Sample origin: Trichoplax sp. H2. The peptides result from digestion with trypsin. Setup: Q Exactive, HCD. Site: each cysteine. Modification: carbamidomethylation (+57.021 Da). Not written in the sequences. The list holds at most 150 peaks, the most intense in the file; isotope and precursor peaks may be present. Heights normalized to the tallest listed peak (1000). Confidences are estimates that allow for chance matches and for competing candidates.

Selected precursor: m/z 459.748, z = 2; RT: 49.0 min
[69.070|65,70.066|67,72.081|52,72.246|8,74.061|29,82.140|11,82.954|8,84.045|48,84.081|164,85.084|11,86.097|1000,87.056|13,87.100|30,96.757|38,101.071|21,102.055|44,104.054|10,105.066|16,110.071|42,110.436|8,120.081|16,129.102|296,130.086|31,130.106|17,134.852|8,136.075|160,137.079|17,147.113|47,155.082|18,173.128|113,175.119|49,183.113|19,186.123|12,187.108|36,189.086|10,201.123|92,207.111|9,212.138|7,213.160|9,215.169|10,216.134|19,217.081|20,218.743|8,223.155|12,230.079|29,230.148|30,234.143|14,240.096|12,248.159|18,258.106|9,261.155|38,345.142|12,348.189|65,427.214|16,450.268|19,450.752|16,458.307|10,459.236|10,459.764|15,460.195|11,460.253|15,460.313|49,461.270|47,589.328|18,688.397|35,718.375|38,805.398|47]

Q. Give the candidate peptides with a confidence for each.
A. ISEQLSGGK
Confidence: firm, 99%

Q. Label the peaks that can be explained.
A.
84.045  imm. E-H2O
84.081  imm. K-NH3
85.084  imm. K-NH3 isotope
86.097  imm. L/I
87.100  imm. L/I isotope
101.071  imm. Q
102.055  imm. E
129.102  y1-H2O
130.086  y1-NH3
130.106  y1-H2O isotope
147.113  y1
173.128  a2
183.113  b2-H2O
186.123  y2-H2O
187.108  y2-NH3
189.086  internal SE-CO
201.123  b2
217.081  internal SE
240.096  internal EQ-H2O
258.106  internal EQ
261.155  y3
345.142  internal SEQ
348.189  y4
589.328  y6
718.375  y7
805.398  y8

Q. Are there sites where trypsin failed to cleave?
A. Count: 0.

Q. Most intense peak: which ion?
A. m/z 86.097 is due to imm. L/I, that is, the immonium ion of leucine or isoleucine.